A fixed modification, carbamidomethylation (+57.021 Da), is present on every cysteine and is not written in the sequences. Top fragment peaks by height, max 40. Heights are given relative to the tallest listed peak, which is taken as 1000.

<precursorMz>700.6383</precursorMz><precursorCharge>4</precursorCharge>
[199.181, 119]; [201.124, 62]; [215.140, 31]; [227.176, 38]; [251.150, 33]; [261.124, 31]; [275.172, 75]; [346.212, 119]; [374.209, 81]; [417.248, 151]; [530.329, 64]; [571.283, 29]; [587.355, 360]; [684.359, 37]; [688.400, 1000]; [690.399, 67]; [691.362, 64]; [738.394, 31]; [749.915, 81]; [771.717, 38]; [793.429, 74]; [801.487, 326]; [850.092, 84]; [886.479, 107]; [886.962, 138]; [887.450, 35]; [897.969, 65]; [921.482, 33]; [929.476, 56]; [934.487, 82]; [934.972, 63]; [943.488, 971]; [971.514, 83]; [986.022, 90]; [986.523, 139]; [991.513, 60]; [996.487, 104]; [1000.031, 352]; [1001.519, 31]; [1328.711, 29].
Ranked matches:
1. ILESDRKEPLFGIST[+27.9949]GNIITGLAAGAK | 0.65
2. ILESDRKEPLFGIS[+27.9949]TGNIITGLAAGAK | 0.20
The site of the modification is ambiguous.
Protein: Carbamoyl-phosphate synthase [ammonia], mitochondrial (Cps1, Q8C196) | Protein positions: 281-307 | Organism: Mus musculus | Precursor neutral mass: 2798.524 Da
Peak identities for the leading candidate: 275.172 [y3], 346.212 [y4], 417.248 [y5], 530.329 [y6], 587.355 [y7], 688.400 [y8], 801.487 [y9], 227.176 [b2], 971.514 [b8], 1328.711 [b11], 749.915 [b13++], 793.429 [b14++], 886.479 [b16++], 943.488 [b17++], 1000.031 [b18++], 738.394 [b20+++], 201.124 [y2-NH3], 684.359 [b12-H2O++], 934.487 [b17-H2O++], 934.972 [b17-NH3++], 991.513 [b18-NH3++], 199.181 [a2], 215.140 [internal IT]

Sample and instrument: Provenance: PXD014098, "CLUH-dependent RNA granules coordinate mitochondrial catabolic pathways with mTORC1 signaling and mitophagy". Species sampled: Mus musculus. The sample: material: primary hepatocytes; genotype: liver-specific Cluh knockout. Enzymatic digestion was performed using trypsin. Fragmentation by HCD; spectra measured on Q Exactive.